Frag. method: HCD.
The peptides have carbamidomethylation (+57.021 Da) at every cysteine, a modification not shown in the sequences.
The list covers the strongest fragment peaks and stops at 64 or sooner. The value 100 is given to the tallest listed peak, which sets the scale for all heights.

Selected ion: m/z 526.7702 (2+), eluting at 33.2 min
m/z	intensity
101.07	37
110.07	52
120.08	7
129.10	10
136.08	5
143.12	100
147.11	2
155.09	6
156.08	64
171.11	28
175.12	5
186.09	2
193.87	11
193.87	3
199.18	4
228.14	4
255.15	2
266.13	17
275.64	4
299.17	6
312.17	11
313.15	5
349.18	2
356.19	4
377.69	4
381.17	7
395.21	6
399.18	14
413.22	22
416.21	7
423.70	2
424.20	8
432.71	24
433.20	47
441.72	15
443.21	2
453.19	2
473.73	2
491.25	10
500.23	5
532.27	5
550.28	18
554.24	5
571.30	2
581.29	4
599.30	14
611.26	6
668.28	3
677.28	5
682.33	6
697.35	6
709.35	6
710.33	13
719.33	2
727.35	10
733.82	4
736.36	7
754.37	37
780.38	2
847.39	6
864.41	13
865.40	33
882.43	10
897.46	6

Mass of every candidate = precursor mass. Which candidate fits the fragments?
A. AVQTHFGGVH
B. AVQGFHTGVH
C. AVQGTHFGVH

Option B. Matched fragment ions of the b and y series: 11 for A, 17 for B and 14 for C.

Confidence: very strong
Ion assignments:
mz,ion
101.07,immonium Q
110.07,immonium H
120.08,immonium F
143.12,a2
156.08,y1
171.11,b2
186.09,internal QG
228.14,internal VQ
255.15,y2
275.64,y5++
299.17,b3
312.17,y3
349.18,y6++
356.19,b4
377.69,y7++
395.21,y4-H2O
413.22,y4
432.71,y8-H2O++
433.20,y8-NH3++
441.72,y8++
443.21,internal GFHT
491.25,y9++
532.27,y5-H2O
550.28,y5
697.35,y6
736.36,y7-H2O
754.37,y7
780.38,b8-H2O
864.41,y8-H2O
865.40,y8-NH3
882.43,y8
897.46,b9